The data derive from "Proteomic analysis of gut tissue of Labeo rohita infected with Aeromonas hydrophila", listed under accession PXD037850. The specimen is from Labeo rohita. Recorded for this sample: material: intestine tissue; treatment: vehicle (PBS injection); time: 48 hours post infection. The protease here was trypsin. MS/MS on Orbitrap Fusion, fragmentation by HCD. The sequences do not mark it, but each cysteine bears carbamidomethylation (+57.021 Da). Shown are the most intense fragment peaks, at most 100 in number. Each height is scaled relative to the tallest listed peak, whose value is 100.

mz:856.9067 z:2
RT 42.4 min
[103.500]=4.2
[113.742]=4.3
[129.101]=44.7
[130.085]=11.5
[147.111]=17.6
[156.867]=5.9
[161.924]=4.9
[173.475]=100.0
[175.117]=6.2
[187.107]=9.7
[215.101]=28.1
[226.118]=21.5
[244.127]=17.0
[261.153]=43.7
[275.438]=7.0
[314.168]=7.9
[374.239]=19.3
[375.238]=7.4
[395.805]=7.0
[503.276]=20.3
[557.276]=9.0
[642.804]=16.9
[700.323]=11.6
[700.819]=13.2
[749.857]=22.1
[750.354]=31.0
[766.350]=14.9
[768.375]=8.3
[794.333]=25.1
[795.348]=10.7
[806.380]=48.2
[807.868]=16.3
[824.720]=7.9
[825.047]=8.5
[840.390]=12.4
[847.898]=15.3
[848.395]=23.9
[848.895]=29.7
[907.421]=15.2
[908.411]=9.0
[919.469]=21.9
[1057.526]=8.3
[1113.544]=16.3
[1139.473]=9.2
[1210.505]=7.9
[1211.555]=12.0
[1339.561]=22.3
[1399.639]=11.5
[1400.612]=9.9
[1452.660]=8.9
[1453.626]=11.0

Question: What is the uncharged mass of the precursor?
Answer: Mass (neutral) 1711.799 Da, computed as (m/z − 1.00728) × 2.

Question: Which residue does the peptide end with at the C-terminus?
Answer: Lysine (K).

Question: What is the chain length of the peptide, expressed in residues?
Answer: 16 residues long.

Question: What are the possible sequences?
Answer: VDVDGNGHISTDELNK [99%]

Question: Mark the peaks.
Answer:
* 129.101 = y_1-H2O+
* 130.085 = y_1-NH3+
* 147.111 = y_1+
* 187.107 = a_2+
* 215.101 = b_2+
* 244.127 = y_2-NH3+
* 261.153 = y_2+
* 314.168 = b_3+
* 374.239 = y_3+
* 503.276 = y_4+
* 557.276 = y_10++
* 642.804 = y_12++
* 700.323 = y_13++
* 700.819 = y_13++ iso1
* 749.857 = y_14++
* 750.354 = y_14++ iso1
* 794.333 = b_8+
* 806.380 = y_7+
* 847.898 = precursor-H2O++
* 848.395 = precursor-NH3++
* 848.895 = precursor-NH3++ iso1
* 907.421 = b_9+
* 919.469 = y_8+
* 1113.544 = y_10+
* 1210.505 = b_12+
* 1339.561 = b_13+
* 1399.639 = y_13+
* 1452.660 = b_14+

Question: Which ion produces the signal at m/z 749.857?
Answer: The peak at m/z 749.857 belongs to y_14++, i.e. the last 14 residues (VDGNGHISTDELNK), charge 2+.

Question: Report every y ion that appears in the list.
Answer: y1, y2, y3, y4, y7, y8, y10, y12, y13 and y14.

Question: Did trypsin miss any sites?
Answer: It has none.

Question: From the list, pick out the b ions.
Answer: b2, b3, b8, b9, b12, b13 and b14.